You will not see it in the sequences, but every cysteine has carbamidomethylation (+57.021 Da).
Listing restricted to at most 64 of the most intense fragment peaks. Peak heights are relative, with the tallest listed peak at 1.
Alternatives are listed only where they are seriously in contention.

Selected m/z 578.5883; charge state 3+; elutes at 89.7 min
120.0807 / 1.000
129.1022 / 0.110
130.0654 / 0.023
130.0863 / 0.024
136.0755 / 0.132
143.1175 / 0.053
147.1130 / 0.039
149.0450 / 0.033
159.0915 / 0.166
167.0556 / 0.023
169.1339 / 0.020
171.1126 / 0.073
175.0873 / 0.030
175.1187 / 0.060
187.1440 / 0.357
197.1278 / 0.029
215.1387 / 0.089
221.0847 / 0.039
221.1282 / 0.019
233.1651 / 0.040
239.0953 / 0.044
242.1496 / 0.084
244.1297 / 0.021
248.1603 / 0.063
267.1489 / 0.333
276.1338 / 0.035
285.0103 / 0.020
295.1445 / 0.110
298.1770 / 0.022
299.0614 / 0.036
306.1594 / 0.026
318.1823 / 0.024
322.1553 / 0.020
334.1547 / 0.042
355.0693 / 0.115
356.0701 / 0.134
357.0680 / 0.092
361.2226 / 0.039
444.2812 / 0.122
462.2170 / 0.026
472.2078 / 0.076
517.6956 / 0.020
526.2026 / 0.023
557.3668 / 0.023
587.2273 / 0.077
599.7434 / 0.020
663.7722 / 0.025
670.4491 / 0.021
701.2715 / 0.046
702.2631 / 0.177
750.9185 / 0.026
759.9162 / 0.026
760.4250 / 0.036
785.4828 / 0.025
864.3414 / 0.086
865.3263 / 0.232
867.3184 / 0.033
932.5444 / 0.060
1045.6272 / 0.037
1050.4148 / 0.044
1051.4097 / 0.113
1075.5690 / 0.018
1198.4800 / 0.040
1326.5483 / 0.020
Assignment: FFLGAFWYN[Deamidated]DCHR (secure, 98%)
Modifications: deamidation on N9
Elemental formula: C83H104N20O20S
Theoretical neutral mass: 1732.7456 Da
Precursor error: -1.5 ppm
Matched intensity: 59%
Taxon: Dicentrarchus labrax
Order taken from the database: G4-A5, C11-H12
Peaks accounted for:
120.0807 / 1.000 F immonium
129.1022 / 0.110 unknown
130.0654 / 0.023 unknown
130.0863 / 0.024 unknown
136.0755 / 0.132 Y immonium
143.1175 / 0.053 internal LG-CO
147.1130 / 0.039 unknown
149.0450 / 0.033 unknown
159.0915 / 0.166 W immonium
167.0556 / 0.023 unknown
169.1339 / 0.020 unknown
171.1126 / 0.073 internal LG
175.0873 / 0.030 unknown
175.1187 / 0.060 y1
187.1440 / 0.357 unknown
197.1278 / 0.029 unknown
215.1387 / 0.089 unknown
221.0847 / 0.039 unknown
221.1282 / 0.019 unknown
233.1651 / 0.040 unknown
239.0953 / 0.044 unknown
242.1496 / 0.084 internal LGA
244.1297 / 0.021 unknown
248.1603 / 0.063 unknown
267.1489 / 0.333 a2
276.1338 / 0.035 internal GAF
285.0103 / 0.020 unknown
295.1445 / 0.110 b2
298.1770 / 0.022 unknown
299.0614 / 0.036 unknown
306.1594 / 0.026 internal FW-CO
318.1823 / 0.024 internal FLG
322.1553 / 0.020 unknown
334.1547 / 0.042 internal FW
355.0693 / 0.115 unknown
356.0701 / 0.134 unknown
357.0680 / 0.092 unknown
361.2226 / 0.039 unknown
444.2812 / 0.122 unknown
462.2170 / 0.026 internal GAFW
472.2078 / 0.076 y3
517.6956 / 0.020 y7-NH3 2+
526.2026 / 0.023 y7 2+
557.3668 / 0.023 unknown
587.2273 / 0.077 y4
599.7434 / 0.020 y8 2+
663.7722 / 0.025 y10 2+
670.4491 / 0.021 unknown
701.2715 / 0.046 unknown
702.2631 / 0.177 y5
750.9185 / 0.026 unknown
759.9162 / 0.026 unknown
760.4250 / 0.036 unknown
785.4828 / 0.025 unknown
864.3414 / 0.086 unknown
865.3263 / 0.232 y6
867.3184 / 0.033 unknown
932.5444 / 0.060 unknown
1045.6272 / 0.037 unknown
1050.4148 / 0.044 unknown
1051.4097 / 0.113 y7
1075.5690 / 0.018 unknown
1198.4800 / 0.040 y8
1326.5483 / 0.020 y10

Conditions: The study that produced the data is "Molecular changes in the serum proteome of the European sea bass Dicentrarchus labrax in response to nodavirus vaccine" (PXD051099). Source species: Dicentrarchus labrax. Conditions of this sample: material: blood serum. Enzymatic digestion was performed using trypsin. Instrument: Orbitrap Exploris 480.